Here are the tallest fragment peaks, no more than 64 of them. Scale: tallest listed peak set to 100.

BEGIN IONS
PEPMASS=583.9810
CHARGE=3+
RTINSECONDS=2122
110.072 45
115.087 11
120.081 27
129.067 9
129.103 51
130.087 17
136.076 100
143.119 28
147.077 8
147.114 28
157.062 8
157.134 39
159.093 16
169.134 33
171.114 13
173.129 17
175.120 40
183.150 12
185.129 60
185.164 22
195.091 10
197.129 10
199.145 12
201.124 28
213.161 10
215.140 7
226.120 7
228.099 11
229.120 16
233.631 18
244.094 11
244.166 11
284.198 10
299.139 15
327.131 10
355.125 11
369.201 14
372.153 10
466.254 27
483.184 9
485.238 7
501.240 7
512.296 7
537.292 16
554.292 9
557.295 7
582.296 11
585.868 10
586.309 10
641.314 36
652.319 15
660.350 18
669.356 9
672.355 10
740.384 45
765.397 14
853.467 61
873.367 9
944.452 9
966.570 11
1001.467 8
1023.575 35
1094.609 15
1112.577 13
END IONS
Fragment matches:
175.120,y1 +R
641.314,y6
740.384,y7 +V
853.467,y8 +I
1023.575,y10 +GI
512.296,y10^2+
1094.609,y11 +A
669.356,y14^2+ +N(deam)GA
185.129,b2 +LA
284.198,b3 +V
660.350,y14-H2O^2+
157.134,a2
244.094,internal-N(deam)GA
110.072,Imm-H
Putative IDs:
1) LAVEN(deam)GAAGIIVSNHGAR | 0.95
Mods: deamidation on N5 | Molecular formula: C74H124N24O25 | Monoisotopic mass: 1748.9169 Da | Backbone bonds with an ion: 9 of 17

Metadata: The proteins were cleaved with trypsin. Fragmentation technique: HCD.